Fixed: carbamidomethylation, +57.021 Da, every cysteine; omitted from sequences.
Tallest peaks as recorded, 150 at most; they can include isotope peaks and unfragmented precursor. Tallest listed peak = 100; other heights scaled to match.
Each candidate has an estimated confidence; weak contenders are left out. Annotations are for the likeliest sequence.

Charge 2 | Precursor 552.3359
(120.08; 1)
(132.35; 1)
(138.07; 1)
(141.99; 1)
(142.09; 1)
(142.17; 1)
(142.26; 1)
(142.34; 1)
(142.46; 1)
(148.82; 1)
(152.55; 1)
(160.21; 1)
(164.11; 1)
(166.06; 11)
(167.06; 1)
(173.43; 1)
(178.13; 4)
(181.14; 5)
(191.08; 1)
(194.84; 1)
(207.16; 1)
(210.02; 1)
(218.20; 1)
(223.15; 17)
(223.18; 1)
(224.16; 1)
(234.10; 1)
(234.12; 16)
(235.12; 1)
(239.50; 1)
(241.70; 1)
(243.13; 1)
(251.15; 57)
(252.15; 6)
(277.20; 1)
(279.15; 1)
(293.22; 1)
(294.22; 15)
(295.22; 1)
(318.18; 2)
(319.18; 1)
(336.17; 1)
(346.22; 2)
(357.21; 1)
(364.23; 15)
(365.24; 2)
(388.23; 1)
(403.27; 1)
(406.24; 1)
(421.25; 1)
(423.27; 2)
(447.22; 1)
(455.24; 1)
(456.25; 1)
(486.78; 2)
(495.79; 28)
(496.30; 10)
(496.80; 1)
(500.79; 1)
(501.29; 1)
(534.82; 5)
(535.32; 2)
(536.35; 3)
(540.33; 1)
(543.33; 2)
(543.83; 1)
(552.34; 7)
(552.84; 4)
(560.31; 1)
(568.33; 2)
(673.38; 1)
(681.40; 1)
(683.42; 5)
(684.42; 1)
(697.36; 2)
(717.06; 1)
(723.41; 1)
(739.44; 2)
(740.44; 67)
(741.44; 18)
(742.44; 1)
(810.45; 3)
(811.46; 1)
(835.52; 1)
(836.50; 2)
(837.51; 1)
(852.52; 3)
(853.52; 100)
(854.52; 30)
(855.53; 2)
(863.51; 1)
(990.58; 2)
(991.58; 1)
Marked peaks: [(120.08, "Imm-F"), (164.11, "y(1)-17"), (181.14, "y(1)"), (223.15, "a(2)"), (224.16, "a(2) 13C"), (243.13, "internal IE"), (251.15, "b(2)"), (252.15, "b(2) 13C"), (277.20, "y(2)-17"), (294.22, "y(2)"), (295.22, "y(2) 13C"), (318.18, "internal LGF"), (319.18, "internal LGF 13C"), (346.22, "b(3)-18"), (364.23, "b(3)"), (365.24, "b(3) 13C"), (406.24, "y(3)-17"), (421.25, "b(4)"), (423.27, "y(3)"), (447.22, "internal GFIE"), (486.78, "y(8)-18^2"), (495.79, "y(8)^2"), (496.30, "y(8)^2 13C"), (496.80, "y(8)^2 13C2"), (536.35, "y(4)"), (540.33, "a(5)"), (543.33, "prec-18^2"), (543.83, "prec-18^2 13C"), (552.34, "prec^2"), (552.84, "prec^2 13C"), (568.33, "b(5)"), (681.40, "b(6)"), (683.42, "y(5)"), (684.42, "y(5) 13C"), (723.41, "y(6)-17"), (740.44, "y(6)"), (741.44, "y(6) 13C"), (742.44, "y(6) 13C2"), (810.45, "b(7)"), (811.46, "b(7) 13C"), (835.52, "y(7)-18"), (836.50, "y(7)-17"), (853.52, "y(7)"), (854.52, "y(7) 13C"), (855.53, "y(7) 13C2"), (990.58, "y(8)"), (991.58, "y(8) 13C")]
Assignment: LHLGFIEIR(+6.02) [99%]
Modified residues: a heavy SILAC label on R9
Precursor error: -2.0 ppm
Protein: Putative RNA-binding protein Luc7-like 2 (LUC7L2, Q9Y383)
Location: 214-222
Taxon: Homo sapiens
Order not shown by the fragments: none

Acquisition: Taxon: Homo sapiens. Recorded for this sample: strain: HEK293T; material: cells; extract: FLAG pull-down of PP7-tagged RNA. The peptides result from digestion with trypsin. Instrument: Orbitrap Fusion; fragmentation: HCD.